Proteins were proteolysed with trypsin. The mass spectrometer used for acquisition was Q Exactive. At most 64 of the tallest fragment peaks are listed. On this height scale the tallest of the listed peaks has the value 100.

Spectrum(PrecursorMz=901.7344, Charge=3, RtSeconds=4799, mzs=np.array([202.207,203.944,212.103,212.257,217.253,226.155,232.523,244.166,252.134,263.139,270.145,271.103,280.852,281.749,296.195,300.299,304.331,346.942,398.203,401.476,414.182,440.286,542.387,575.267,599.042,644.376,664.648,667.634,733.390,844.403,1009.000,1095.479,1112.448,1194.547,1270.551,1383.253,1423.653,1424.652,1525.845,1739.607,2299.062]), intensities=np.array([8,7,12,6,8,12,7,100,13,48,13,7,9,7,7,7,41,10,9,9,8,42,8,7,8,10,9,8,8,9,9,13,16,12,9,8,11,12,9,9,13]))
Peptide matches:
  ALC(cam)C(cam)GTATYNPATQVC(cam)C(cam)MGFPVPK (confidence 90%)
Mods: carbamidomethylation on C3, carbamidomethylation on C4, carbamidomethylation on C16 and carbamidomethylation on C17; Molecular formula: C114H179N31O35S5; Theoretical neutral mass: 2702.1783 Da; Precursor mass error: +1.1 ppm; Bonds covered: 7 of 23; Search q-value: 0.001
Assignments:
y2-H2O	226.16
y2	244.17
internal PAT-H2O	252.13
internal PAT	270.15
internal PATQ	398.20
y4	440.29
y6	644.38
y9	1095.48
b10	1112.45
y10	1194.55
y12	1423.65
y12+i	1424.65